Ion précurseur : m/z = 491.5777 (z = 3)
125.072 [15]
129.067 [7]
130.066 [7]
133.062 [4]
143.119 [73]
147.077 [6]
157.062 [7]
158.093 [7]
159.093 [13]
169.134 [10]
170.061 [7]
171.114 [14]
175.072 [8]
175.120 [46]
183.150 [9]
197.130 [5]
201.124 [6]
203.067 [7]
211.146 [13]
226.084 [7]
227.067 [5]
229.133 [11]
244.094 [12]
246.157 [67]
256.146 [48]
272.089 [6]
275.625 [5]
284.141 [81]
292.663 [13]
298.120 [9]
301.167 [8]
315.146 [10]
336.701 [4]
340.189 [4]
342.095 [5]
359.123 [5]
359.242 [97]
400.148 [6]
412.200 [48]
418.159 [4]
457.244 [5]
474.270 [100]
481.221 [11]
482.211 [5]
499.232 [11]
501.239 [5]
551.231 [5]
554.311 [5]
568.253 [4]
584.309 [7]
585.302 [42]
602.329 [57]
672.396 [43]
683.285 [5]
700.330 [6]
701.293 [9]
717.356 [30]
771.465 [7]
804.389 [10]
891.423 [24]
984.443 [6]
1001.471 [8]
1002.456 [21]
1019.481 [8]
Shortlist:
1. GLPWQSSDQDIAR - near certain
Molecular formula: C63H97N19O22 | Calculated mass: 1471.7056 Da | Precursor error: +3.9 ppm | From protein: Epithelial splicing regulatory protein 1 (ESRP1, Q6NXG1) | Residues: 231-243 | Taxon: Homo sapiens
Identified fragments: 175.120: y1, 246.157: y2, 359.242: y3, 474.270: y4, 602.329: y5, 717.356: y6, 804.389: y7, 891.423: y8, 1019.481: y9, 171.114: b2, 158.093: y1-NH3, 229.133: y2-NH3, 457.244: y4-NH3, 585.302: y5-NH3, 292.663: y5-H2O²⁺, 700.330: y6-NH3, 1001.471: y9-H2O, 1002.456: y9-NH3, 501.239: y9-H2O²⁺, 143.119: a2, 147.077: internal SS-CO, 157.062: internal SS-H2O, 175.072: internal SS, 183.150: internal LP-CO, 203.067: internal SD, 211.146: internal LP, 244.094: internal DQ, 256.146: internal PW-CO, 284.141: internal PW, 315.146: internal WQ, 359.123: internal DQD, 412.200: internal PWQ, 418.159: internal QSSD, 499.232: internal PWQS, 701.293: internal PWQSSD, 159.093: immonium W

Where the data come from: Source organism: Homo sapiens. The digest was prepared with trypsin. Which fragmentation method? HCD.